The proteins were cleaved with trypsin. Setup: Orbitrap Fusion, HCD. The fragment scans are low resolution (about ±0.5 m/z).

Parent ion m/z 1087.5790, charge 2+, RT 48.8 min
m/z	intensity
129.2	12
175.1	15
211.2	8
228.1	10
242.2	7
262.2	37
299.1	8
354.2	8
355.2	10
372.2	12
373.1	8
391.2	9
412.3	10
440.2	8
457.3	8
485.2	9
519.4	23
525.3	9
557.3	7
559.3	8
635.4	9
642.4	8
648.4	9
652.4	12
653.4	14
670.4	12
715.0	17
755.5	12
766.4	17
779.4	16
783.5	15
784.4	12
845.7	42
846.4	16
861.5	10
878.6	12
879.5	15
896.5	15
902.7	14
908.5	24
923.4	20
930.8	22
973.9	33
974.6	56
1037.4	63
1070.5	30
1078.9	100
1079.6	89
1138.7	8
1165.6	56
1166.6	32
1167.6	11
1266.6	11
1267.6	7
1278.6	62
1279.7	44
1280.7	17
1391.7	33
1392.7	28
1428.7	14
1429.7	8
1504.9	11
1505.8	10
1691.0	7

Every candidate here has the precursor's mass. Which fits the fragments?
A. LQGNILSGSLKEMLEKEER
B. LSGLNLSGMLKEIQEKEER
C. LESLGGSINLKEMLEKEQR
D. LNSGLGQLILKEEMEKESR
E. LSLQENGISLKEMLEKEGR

Option D. b and y ions matched in the spectrum: 6 for A, 5 for B, 4 for C, 22 for D and 3 for E.

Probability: 0.99
Peak identities: 175.1 [y_1], 211.2 [b_2-NH3], 228.1 [b_2], 262.2 [y_2], 354.2 [b_4-H2O], 355.2 [b_4-NH3], 372.2 [b_4], 391.2 [y_3], 457.3 [a_5], 485.2 [b_5], 519.4 [y_4], 525.3 [b_6-NH3], 642.4 [a_7], 648.4 [y_5], 652.4 [b_7-H2O], 653.4 [b_7-NH3], 670.4 [b_7], 755.5 [a_8], 766.4 [b_8-NH3], 779.4 [y_6], 783.5 [b_8], 845.7 [y_14 2+], 878.6 [b_9-H2O], 879.5 [b_9-NH3], 896.5 [b_9], 908.5 [y_7], 930.8 [y_16 2+], 973.9 [y_17 2+], 1037.4 [y_8], 1078.9 [precursor-H2O 2+], 1165.6 [y_9], 1166.6 [y_9 13C], 1266.6 [b_12], 1267.6 [b_12 13C], 1278.6 [y_10], 1279.7 [y_10 13C], 1391.7 [y_11], 1392.7 [y_11 13C], 1504.9 [y_12], 1505.8 [y_12 13C]